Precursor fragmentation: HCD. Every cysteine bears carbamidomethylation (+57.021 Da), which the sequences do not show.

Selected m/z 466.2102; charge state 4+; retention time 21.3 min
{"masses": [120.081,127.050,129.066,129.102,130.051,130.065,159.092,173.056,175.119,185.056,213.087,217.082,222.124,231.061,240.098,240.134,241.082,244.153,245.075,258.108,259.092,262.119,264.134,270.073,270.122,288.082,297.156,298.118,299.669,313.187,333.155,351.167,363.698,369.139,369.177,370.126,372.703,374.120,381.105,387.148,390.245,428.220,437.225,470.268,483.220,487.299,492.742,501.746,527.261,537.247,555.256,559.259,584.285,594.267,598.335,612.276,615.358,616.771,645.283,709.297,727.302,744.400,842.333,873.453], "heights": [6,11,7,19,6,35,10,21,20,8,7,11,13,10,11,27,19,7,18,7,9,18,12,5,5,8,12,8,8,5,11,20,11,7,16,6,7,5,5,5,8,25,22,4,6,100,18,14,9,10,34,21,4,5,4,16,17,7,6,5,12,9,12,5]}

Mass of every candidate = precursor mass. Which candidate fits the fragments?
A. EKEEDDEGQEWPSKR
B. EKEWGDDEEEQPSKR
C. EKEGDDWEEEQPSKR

B, that is, EKEWGDDEEEQPSKR. Ion types: b and y; matched: 4 for A, 12 for B and 10 for C.

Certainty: 99%
What each peak is: 175.119 -> y1, 390.245 -> y3, 487.299 -> y4, 244.153 -> y4++, 615.358 -> y5, 744.400 -> y6, 372.703 -> y6++, 437.225 -> y7++, 501.746 -> y8++, 559.259 -> y9++, 616.771 -> y10++, 645.283 -> y11++, 470.268 -> y4-NH3, 598.335 -> y5-NH3, 299.669 -> y5-NH3++, 363.698 -> y6-H2O++, 428.220 -> y7-H2O++, 492.742 -> y8-H2O++, 240.134 -> b2-H2O, 369.177 -> b3-H2O, 555.256 -> b4-H2O, 612.276 -> b5-H2O, 727.302 -> b6-H2O, 842.333 -> b7-H2O, 173.056 -> internal GD, 217.082 -> internal DE-CO, 231.061 -> internal DD, 240.098 -> internal EQ-H2O, 241.082 -> internal EE-H2O, 245.075 -> internal DE, 258.108 -> internal EQ, 259.092 -> internal EE, 288.082 -> internal GDD, 313.187 -> internal PSK, 369.139 -> internal EEQ-H2O, 374.120 -> internal DEE, 387.148 -> internal EEQ, 159.092 -> immonium W